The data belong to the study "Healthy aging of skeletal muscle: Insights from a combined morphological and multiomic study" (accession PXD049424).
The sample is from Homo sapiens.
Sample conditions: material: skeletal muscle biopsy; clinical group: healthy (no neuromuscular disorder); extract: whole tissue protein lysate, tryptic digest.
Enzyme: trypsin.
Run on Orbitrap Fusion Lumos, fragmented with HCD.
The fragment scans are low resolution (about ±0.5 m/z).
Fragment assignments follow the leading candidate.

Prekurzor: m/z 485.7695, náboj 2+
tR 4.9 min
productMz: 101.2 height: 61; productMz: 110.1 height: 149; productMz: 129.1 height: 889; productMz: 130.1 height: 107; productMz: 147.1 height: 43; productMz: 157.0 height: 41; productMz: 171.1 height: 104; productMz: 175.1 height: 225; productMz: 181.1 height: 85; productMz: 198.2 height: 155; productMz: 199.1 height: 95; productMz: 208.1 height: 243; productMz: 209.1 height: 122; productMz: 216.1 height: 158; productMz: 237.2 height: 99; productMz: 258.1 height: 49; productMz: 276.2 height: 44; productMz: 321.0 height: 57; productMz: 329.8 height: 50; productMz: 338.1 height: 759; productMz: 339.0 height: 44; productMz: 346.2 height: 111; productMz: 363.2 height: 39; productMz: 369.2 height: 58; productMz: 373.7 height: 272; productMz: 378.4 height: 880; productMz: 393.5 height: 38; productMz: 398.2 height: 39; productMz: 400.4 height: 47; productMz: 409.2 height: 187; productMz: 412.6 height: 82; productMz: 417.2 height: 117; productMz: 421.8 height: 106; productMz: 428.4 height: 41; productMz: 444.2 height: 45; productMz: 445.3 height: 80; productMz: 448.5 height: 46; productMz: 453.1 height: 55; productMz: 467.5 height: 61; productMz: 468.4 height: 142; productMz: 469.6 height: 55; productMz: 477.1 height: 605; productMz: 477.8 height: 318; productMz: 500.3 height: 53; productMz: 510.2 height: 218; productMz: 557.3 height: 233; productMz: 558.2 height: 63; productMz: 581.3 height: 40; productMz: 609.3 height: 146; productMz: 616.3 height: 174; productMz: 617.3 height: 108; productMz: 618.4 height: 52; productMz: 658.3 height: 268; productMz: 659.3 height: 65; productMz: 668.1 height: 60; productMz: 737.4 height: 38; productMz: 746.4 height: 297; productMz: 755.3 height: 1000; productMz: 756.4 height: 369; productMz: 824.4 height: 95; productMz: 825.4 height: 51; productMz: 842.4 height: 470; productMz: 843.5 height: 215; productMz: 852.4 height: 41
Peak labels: 101.2 a1; 157.0 y1-H2O; 175.1 y1; 198.2 b2-H2O; 216.1 b2; 329.8 y6^2; 378.4 y7^2; 421.8 y8^2; 453.1 b5-H2O; 477.1 p-H2O^2; 500.3 y4; 557.3 y5; 558.2 y5 iso1; 658.3 y6; 659.3 y6 iso1; 737.4 y7-H2O; 755.3 y7; 756.4 y7 iso1; 824.4 y8-H2O; 842.4 y8; 843.5 y8 iso1
Leading candidate: KSPTGPLDR (confidence 0.99)
Modified residues: none
Formula: C41H71N13O14
Share of listed intensity explained: 47%
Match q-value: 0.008
Protein match: Tropomodulin-4 (TMOD4, Q9NZQ9)
Species: Homo sapiens
Neutral mass: 969.524 Da
Residues whose order the peaks leave open: P6-D8